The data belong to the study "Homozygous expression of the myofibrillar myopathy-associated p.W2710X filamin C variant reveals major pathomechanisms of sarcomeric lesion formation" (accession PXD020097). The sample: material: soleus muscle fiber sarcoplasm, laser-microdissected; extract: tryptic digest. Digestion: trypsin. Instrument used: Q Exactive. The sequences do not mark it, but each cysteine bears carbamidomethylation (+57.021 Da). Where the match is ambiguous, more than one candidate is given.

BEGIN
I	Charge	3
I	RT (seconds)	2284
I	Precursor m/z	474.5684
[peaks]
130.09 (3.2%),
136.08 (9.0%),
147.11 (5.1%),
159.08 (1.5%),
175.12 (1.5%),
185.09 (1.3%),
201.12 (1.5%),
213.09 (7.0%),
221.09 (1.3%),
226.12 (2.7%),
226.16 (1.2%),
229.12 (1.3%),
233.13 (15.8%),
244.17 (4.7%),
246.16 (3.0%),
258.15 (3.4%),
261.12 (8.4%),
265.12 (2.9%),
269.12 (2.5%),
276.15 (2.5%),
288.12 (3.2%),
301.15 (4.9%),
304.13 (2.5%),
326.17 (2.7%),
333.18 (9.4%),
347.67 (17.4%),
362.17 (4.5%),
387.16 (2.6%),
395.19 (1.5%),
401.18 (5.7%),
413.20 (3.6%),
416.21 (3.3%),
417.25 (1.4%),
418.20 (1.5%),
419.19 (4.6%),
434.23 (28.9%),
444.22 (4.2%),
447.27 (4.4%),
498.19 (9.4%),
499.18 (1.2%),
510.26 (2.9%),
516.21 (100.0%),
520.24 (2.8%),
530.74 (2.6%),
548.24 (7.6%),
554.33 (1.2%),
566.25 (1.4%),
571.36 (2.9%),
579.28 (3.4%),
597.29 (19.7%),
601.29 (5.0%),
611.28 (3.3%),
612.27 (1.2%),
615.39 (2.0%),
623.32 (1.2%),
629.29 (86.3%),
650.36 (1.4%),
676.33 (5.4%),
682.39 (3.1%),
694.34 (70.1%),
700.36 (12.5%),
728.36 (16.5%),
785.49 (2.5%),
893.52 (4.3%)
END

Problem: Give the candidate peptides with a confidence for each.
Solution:
- ERDDLVPYTGEK (95%)

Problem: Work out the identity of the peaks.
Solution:
ion	m/z
y1	147.11
y2	276.15
y3	333.18
y4	434.23
y5	597.29
y6	694.34
y6++	347.67
b3	401.18
b4	516.21
b5	629.29
b6	728.36
y1-NH3	130.09
y2-H2O	258.15
y4-H2O	416.21
y5-H2O	579.28
y6-H2O	676.33
b2-NH3	269.12
b4-H2O	498.19
b4-NH3	499.18
b5-H2O	611.28
b5-NH3	612.27
a5	601.29
a6	700.36
int(TG)	159.08
int(DL-CO)	201.12
int(DL)	229.12
int(PY-CO)	233.13
int(PY)	261.12
int(YT)	265.12
int(TGE)	288.12
int(PYT)	362.17
int(RDD)	387.16
int(PYTG)	419.19
int(PYTGE)	548.24
immonium Y	136.08

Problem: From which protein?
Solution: Tropomodulin-4 (Tmod4, Q9JLH8), residues 81 to 92.

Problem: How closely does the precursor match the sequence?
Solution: m/z calculated: 474.5684. Resulting error: 0.0 ppm.

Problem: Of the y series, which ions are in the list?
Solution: y1, y2, y3, y4, y5 and y6.